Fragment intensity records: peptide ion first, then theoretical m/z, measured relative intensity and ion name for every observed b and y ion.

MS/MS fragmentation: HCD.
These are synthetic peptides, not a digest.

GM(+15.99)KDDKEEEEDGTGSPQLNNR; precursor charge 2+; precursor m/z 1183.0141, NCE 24
403.205 11 y3+
448.186 14 b4+
563.213 33 b5+
691.308 13 b6+
741.400 43 y6+
820.351 14 b7+
885.454 11 y8+
949.393 13 b8+
959.425 9 y17++
1043.523 100 y10+
1078.436 8 b9+
1080.986 17 y19++
1158.550 24 y11+
1207.478 20 b10+
1287.592 15 y12+
1322.505 69 b11+
1416.635 9 y13+
1545.678 18 y14+
1624.628 12 b15+
1674.720 12 y15+
1802.815 22 y16+
1917.842 11 y17+

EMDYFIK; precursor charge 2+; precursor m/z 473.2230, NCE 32
147.113 90 y1+
260.197 74 y2+
261.090 3 b2+
407.265 73 y3+
408.702 2 y6++
570.329 47 y4+
685.356 100 y5+
816.396 10 y6+

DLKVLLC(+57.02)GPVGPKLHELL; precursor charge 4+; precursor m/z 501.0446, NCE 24
132.102 25 y1+
229.118 16 b2+
245.186 9 y2+
285.186 2 b5++
341.729 9 b6++
368.225 2 y10+++
421.744 6 b7++
440.576 21 y12+++
456.282 10 b4+
478.271 12 y13+++
548.315 2 b10++
551.835 13 y10++
569.366 53 b5+
580.345 66 y11++
586.331 7 b16+++
591.687 43 y16+++
624.026 2 b17+++
629.381 4 y17+++
660.361 100 y12++
682.450 17 b6+
716.903 10 y13++
773.445 3 y14++

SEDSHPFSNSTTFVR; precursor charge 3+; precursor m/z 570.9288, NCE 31
175.119 19 y1+
211.132 3 y3++
217.082 49 b2+
261.655 3 y4++
274.187 15 y2+
327.130 2 b6++
332.109 5 b3+
400.664 2 b7++
421.256 47 y3+
522.303 100 y4+
544.718 5 b10++
578.293 18 y10++
623.351 55 y5+
646.823 10 y11++
653.253 6 b6+
690.339 5 y12++
710.383 37 y6+
747.852 50 y13++
800.321 9 b7+
812.374 9 y14++
824.426 12 y7+
911.458 21 y8+
1001.396 13 b9+
1058.526 10 y9+
1088.428 6 b10+
1155.579 78 y10+

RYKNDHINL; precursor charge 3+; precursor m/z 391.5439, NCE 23
132.102 20 y1+
246.145 8 y2+
281.658 1 b4++
320.172 3 b2+
339.172 2 b5++
359.229 1 y3+
407.701 33 b6++
448.267 3 b3+
464.243 46 b7++
521.265 100 b8++
611.315 1 y5+
677.337 3 b5+
725.358 1 y6+
814.395 2 b6+

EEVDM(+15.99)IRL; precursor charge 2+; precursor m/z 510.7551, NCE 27
132.102 4 y1+
259.092 22 b2+
274.665 1 y4++
288.203 33 y2+
332.178 7 y5++
358.161 1 b3+
381.713 21 y6++
401.287 23 y3+
548.323 28 y4+
620.223 1 b5+
663.349 100 y5+
762.418 53 y6+
891.460 3 y7+

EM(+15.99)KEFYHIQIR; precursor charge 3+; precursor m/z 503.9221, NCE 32
175.119 41 y1+
265.176 3 y4++
277.085 3 b2+
288.203 12 y2+
333.706 42 y5++
415.238 12 y6++
416.262 65 y3+
488.772 22 y7++
491.210 22 b7++
529.346 100 y4+
534.223 2 b4+
553.293 28 y8++
617.341 38 y9++
666.405 32 y5+
668.324 6 b10++
829.468 9 y6+
976.536 9 y7+
1105.579 4 y8+

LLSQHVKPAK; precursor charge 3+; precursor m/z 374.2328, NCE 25
147.113 16 y1+
227.175 10 b2+
315.203 17 y3+
340.216 20 y6++
443.298 9 y4+
447.761 100 y8++
504.303 66 y9++
542.366 7 y5+
679.425 13 y6+

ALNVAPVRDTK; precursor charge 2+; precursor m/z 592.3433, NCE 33
147.113 11 y1+
185.128 24 b2+
248.160 23 y2+
299.171 59 b3+
358.208 2 y6++
393.727 8 y7++
398.240 13 b4+
469.277 4 b5+
500.283 12 y9++
519.289 5 y4+
519.291 5 b10++
556.825 7 y10++
715.410 100 y6+
786.447 86 y7+
885.515 24 y8+
936.526 19 b9+
999.558 28 y9+

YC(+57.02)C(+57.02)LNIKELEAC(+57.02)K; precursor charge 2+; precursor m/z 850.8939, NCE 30
147.113 37 y1+
307.143 100 y2+
324.101 87 b2+
378.181 84 y3+
484.132 89 b3+
507.223 41 y4+
597.216 23 b4+
620.307 39 y5+
689.347 60 y11++
711.259 38 b5+
749.350 55 y6+
769.362 82 y12++
824.343 37 b6+
877.445 100 y7+
990.529 39 y8+
1081.480 15 b8+
1104.572 90 y9+
1194.565 13 b9+
1217.656 45 y10+
1323.607 15 b10+
1377.687 71 y11+